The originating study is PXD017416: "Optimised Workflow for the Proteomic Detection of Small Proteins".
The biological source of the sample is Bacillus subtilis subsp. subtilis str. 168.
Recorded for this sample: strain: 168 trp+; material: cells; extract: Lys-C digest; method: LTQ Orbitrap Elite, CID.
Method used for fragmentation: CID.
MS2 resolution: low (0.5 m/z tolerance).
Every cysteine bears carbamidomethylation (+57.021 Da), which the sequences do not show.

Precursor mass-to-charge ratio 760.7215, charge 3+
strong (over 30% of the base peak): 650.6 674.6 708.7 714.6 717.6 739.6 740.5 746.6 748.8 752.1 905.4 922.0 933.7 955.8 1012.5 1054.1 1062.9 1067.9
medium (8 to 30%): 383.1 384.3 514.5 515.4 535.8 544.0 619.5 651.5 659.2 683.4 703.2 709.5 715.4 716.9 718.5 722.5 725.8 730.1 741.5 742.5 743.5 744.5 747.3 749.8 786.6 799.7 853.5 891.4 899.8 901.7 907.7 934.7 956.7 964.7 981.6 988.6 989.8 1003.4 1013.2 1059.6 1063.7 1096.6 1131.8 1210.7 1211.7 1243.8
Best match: [Carbamyl]-ITLTSRAFHNDQLGPFYEK
Probability: 90%
Modified residues: carbamylation on the N-terminus; Elemental formula: C103H154N28O31; Theoretical neutral mass: 2279.1335 Da; Error: +4.0 ppm; Explained intensity: 38%; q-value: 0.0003; Source protein: Ornithine aminotransferase (rocD, P38021); Residues: 75-93; Precursor neutral mass: 2279.143 Da
What each peak is: y5 683.4; y7 853.5; y8 981.6; y9 1096.6; y10 1210.7; y11++ 674.6; y15++ 905.4; y16++ 955.8; y17++ 1012.5; y18++ 1062.9; b7 786.6; b8 933.7; b9++ 535.8; b11++ 650.6; b12++ 714.6; b14++ 799.7; b18++ 1067.9; y6-H2O 722.5; y8-NH3 964.7; b17++ or y17-H2O++ 1003.4; b8 isotope 934.7; y10 isotope 1211.7